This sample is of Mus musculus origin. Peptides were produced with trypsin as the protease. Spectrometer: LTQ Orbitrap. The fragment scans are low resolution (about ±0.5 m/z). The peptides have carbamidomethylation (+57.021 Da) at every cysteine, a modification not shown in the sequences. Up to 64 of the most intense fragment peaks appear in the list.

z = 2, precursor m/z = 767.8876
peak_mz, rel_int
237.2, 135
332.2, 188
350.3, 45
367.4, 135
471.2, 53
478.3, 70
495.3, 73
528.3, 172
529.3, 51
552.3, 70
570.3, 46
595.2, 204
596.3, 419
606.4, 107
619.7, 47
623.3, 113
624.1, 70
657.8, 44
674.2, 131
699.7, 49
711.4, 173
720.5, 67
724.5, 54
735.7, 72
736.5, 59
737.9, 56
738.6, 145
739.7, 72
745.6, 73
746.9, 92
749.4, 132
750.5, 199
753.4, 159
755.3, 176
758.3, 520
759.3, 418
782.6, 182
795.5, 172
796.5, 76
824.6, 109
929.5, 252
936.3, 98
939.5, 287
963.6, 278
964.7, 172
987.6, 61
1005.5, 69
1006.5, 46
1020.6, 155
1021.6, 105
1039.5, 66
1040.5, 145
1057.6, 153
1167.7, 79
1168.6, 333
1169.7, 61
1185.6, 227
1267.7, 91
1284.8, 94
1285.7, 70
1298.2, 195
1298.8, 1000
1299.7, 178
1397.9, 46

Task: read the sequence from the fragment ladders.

The neutral mass is 1533.761 Da for the 2+ precursor at m/z 767.8876.

y series, reading in from the C-terminus, initial value water plus a proton (19.018):
y? 367.4: +348.4 = an unresolved gap
y? 596.3: +228.9 = a gap that fits D + N, or K/Q + T (order open)
y? 711.4: +115.1 = D
y? 782.6: +71.2 = A
y? 929.5: +146.9 = F
y? 1057.6: +128.1 = K/Q
y? 1185.6: +128.0 = K/Q
y? 1298.8: +113.2 = L/I
y? 1397.9: +99.1 = V
Remainder from the last y ion to MH+: 136.9 = H

b series, reading in from the N-terminus, initial value a proton (1.007):
b2 237.2: +236.2 = a gap that fits H + V (order open)
b4 478.3: +241.1 = a gap that fits K/Q + L/I (order open)
b5 606.4: +128.1 = K/Q
b6 753.4: +147.0 = F
b7 824.6: +71.2 = A
b8 939.5: +114.9 = D
b10 1168.6: +229.1 = a gap that fits D + N, or K/Q + T (order open)
b11 1267.7: +99.1 = V
Spacing between the final b ion and MH+ minus water: 249.1 = an unresolved gap

Result: HVL(K/Q)(K/Q)FAD(229.1 Da)V(249.1 Da), incomplete where a mass is shown. Each L may be isoleucine.

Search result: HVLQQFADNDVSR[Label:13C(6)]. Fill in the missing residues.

ND accounts for the 229.1 gap (calc. 229.070).
SR[Label:13C(6)] accounts for the 249.1 gap (calc. 249.153).
The peptide's calculated mass is 1533.763 Da.

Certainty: 0.99
Assignments: y11 at 1298.8, y5 at 596.3, b10 at 1168.6, b8 at 939.5, y8 at 929.5, y10 at 1185.6, b3-18 at 332.2, y7 at 782.6, y11 isotope at 1299.7, y6 at 711.4, b6 at 753.4, y9 at 1057.6, y9-17 at 1040.5, y3 at 367.4, b2 at 237.2, b7 at 824.6, b5 at 606.4, b11 at 1267.7, y10-18 at 1167.7, b4 at 478.3, y9-18 at 1039.5, b10 isotope at 1169.7, y12^2 at 699.7, y12 at 1397.9